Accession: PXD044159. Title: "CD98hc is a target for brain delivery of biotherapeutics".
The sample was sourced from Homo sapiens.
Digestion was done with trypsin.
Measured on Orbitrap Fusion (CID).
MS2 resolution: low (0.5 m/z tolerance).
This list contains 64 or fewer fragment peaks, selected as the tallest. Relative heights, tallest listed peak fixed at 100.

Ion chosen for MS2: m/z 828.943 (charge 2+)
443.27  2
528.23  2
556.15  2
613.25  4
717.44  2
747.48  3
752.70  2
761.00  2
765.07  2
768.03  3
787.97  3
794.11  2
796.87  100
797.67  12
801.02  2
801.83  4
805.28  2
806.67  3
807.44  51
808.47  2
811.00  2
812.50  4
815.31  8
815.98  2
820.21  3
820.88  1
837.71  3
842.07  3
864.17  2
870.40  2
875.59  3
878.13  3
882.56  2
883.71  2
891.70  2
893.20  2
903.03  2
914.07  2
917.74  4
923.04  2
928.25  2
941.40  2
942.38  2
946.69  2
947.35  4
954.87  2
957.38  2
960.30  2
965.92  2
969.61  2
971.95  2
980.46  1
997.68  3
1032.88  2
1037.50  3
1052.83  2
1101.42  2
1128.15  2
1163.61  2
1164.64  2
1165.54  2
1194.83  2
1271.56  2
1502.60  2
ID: (+229.16)-GVGLGPGPM(+15.99)GLM(+15.99)GPR
Confidence in the match: high
PTMs: a TMT 6/10/11-plex tag on the N-terminus, oxidation on M9 and oxidation on M12
Monoisotopic mass: 1655.8690 Da
Intensity explained: 6%
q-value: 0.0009
Protein: Collagen alpha-2(I) chain (COL1A2, P08123)
Species: Homo sapiens
Precursor neutral mass: 1655.871 Da
Residues the ladder does not order: G1-V2, G7-R15
Matched peaks: y(9) at 947.35; y(13) at 1271.56; b(3) at 443.27; b(4) at 556.15; b(5) at 613.25; b(11)-H2O at 1163.61; a(4) at 528.23